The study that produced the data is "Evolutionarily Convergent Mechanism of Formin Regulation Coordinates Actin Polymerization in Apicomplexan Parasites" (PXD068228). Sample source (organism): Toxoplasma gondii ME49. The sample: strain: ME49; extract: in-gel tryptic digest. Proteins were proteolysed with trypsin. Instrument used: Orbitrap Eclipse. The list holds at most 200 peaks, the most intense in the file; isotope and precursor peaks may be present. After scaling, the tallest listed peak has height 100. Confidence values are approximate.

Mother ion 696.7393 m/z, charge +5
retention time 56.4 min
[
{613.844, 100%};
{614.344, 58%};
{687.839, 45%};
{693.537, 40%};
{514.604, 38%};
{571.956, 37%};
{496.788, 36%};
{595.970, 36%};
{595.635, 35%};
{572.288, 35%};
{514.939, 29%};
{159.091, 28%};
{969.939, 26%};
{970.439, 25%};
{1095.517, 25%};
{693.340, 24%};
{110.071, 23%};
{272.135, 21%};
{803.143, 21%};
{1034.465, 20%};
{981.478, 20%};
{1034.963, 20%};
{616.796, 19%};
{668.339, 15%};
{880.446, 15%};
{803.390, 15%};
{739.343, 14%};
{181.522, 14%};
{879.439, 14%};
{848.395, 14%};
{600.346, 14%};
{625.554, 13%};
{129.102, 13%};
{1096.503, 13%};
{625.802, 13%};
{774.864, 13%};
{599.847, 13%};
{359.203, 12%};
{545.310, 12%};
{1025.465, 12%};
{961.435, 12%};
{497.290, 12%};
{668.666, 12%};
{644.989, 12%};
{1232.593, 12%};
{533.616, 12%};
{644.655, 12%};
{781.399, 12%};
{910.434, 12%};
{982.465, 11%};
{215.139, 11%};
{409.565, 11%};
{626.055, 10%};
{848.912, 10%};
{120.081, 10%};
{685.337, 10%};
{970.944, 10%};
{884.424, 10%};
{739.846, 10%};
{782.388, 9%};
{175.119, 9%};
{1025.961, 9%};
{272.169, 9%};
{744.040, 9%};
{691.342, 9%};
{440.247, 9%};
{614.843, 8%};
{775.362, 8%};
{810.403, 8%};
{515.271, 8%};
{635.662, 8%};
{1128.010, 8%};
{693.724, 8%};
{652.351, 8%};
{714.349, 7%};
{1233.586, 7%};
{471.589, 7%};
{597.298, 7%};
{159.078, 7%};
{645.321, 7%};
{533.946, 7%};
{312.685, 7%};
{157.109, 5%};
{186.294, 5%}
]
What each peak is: y1 +R at 175.119 | y2 +P at 272.169 | y3 +S at 359.203 | y6 +GVH at 652.351 | y7 +E at 781.399 | y8 +E at 910.434 | y9 +A at 981.478 | y10 +N at 1095.517 | y11 +H at 1232.593 | y11++ at 616.796 | y14++ +SSA at 739.343 | y15++ +A at 774.864 | y16++ +F at 848.395 | y19++ +GDA at 969.939 | y20++ +E at 1034.465 | b2 +RD at 272.135 | b5++ +PVR at 312.685 | b8++ +PSA at 440.247 | b9++ +L at 496.788 | b10++ +P at 545.310 | b11++ +H at 613.844 | b11+++ at 409.565 | b12+++ +W at 471.589 | b13+++ +E at 514.604 | b14+++ +G at 533.616 | b15+++ +D at 571.956 | b16+++ +A at 595.635 | b17+++ +F at 644.655 | b18+++ +A at 668.339 | y1-H2O at 157.109 | y19-NH3++ at 961.435 | y20-H2O++ at 1025.465 | b15-NH3++ at 848.912 | b16-NH3++ at 884.424 | precursor-NH3^5 at 693.340 | int SA at 159.078 | Imm-H at 110.071 | Imm-F at 120.081 | Imm-W at 159.091 | b9++ isotope at 497.290 | b13+++ isotope at 514.939 | b13+++ 2nd isotope at 515.271 | b14+++ isotope at 533.946 | b15+++ isotope at 572.288 | b16+++ isotope at 595.970 | b11++ isotope at 614.344 | b11++ 2nd isotope at 614.843 | b17+++ isotope at 644.989 | b17+++ 2nd isotope at 645.321 | precursor-NH3^5 isotope at 693.537 | y14++ isotope at 739.846 | y15++ isotope at 775.362 | y19++ isotope at 970.439 | y19++ 2nd isotope at 970.944 | y20-H2O++ isotope at 1025.961 | y20++ isotope at 1034.963 | y11 isotope at 1233.586
Interpretation: RDPVRPSALPHWEGDAFASSAHNAEEGVHSPR
Reliability: 99%
Precursor mass error: +2.5 ppm
Share of listed intensity explained: 76%
Bonds covered: 22 of 31
Organism: Toxoplasma gondii